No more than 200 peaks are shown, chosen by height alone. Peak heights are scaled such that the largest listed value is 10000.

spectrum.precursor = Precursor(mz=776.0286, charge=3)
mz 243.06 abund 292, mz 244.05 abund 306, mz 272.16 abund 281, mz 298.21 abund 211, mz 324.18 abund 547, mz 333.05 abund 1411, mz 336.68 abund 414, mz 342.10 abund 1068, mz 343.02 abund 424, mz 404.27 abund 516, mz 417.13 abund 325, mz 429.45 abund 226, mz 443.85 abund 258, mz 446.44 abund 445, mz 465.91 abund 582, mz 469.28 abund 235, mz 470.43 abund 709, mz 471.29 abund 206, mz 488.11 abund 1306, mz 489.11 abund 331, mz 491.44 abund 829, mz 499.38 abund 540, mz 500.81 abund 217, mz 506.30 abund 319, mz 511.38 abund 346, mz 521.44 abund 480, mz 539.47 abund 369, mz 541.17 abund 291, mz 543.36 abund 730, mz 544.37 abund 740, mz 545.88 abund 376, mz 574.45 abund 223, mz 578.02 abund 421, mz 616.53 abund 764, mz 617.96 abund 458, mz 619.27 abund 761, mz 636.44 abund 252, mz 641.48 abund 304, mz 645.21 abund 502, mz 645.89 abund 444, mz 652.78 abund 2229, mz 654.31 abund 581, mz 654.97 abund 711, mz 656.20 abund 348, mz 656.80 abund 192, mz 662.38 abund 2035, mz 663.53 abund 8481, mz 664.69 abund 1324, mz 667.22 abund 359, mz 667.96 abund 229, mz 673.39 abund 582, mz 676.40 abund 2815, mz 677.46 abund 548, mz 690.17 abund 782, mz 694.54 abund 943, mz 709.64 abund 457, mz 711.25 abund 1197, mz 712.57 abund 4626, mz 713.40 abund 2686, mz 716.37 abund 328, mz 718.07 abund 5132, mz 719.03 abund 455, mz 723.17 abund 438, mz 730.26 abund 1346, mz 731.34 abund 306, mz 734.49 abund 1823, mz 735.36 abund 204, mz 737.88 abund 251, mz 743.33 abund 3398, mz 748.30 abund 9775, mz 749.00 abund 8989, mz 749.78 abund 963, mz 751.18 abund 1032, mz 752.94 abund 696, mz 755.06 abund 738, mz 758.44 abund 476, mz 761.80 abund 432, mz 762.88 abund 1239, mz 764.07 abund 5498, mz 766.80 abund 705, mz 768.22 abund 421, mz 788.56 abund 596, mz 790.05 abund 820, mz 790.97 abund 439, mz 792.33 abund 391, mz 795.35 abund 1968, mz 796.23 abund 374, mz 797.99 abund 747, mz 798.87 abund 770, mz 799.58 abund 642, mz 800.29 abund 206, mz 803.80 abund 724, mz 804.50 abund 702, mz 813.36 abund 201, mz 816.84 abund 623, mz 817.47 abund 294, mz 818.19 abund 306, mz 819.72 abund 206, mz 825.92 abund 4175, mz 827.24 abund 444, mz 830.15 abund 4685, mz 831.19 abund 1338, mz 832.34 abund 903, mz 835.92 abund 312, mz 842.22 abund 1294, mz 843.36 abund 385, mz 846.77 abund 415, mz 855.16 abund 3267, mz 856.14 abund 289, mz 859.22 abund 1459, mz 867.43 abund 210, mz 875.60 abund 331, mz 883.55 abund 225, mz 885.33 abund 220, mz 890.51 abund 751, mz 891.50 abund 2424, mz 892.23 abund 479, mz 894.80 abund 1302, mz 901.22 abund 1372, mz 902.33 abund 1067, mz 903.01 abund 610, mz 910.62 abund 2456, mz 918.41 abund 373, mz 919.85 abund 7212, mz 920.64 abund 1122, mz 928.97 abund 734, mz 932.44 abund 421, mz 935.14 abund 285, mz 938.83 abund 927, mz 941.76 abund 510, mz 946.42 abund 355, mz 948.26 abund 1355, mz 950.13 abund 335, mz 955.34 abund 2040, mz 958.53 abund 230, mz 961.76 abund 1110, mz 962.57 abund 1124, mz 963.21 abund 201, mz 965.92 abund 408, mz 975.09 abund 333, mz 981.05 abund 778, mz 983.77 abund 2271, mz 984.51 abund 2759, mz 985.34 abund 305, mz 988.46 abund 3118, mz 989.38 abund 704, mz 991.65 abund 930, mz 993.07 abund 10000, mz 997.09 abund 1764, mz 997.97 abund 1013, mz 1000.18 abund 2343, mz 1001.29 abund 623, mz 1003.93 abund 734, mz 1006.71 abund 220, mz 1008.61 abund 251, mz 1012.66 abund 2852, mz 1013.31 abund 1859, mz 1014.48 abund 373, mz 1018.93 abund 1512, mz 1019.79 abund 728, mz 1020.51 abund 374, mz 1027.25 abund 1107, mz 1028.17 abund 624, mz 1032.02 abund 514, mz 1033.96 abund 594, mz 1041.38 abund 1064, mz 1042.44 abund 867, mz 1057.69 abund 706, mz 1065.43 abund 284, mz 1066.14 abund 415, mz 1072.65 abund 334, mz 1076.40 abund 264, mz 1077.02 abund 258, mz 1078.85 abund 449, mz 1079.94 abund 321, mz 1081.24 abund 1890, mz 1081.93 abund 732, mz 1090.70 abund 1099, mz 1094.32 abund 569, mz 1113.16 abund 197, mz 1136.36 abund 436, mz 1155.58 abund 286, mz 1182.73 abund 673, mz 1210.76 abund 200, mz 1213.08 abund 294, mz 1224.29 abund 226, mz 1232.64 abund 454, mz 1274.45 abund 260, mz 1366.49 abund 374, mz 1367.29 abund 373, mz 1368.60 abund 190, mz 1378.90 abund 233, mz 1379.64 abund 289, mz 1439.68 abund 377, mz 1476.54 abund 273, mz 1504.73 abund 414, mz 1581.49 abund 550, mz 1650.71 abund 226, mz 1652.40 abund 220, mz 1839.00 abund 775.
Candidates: {"EIVPYQEC[Carbamidomethyl]PDFGSGAGQSASVK": "very strong"}
Theoretical neutral mass: 2325.0583 Da
Bonds covered: 13 of 21
Source protein: Beta-gamma crystallin domain containing 3 (Crybg3, A0A338P6N4)
Position in protein: 1379-1400
Taxon: Mus musculus
Precursor neutral mass: 2325.064 Da
Residues the ladder does not order: E1-I2, P4-Q6, C8-F11, G14-A15, V21-K22
Annotation:
| m/z | ion |
|---|---|
| 243.06 | b2 |
| 333.05 | y3 |
| 342.10 | b3 |
| 404.27 | y4 |
| 491.44 | y5 |
| 619.27 | y6 |
| 676.40 | y7 |
| 677.46 | y7 isotope |
| 718.07 | b12++ |
| 730.26 | b6 |
| 731.34 | b6 isotope |
| 734.49 | y15++ |
| 790.05 | y16-H2O++ or b14++ |
| 804.50 | y9 |
| 825.92 | b15++ |
| 859.22 | b7 |
| 891.50 | y10 |
| 948.26 | y11 |
| 961.76 | b18++ |
| 988.46 | b19-H2O++ |
| 993.07 | y19++ |
| 1041.38 | b20++ |
| 1650.71 | b15 |

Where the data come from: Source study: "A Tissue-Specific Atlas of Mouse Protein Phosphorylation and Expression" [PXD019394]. The sample analysed here came from Mus musculus. Digestion of the proteins employed trypsin. For these measurements the instrument was LTQ Orbitrap and fragmentation was done by CID. Expect fragment mass errors of up to 0.5 m/z.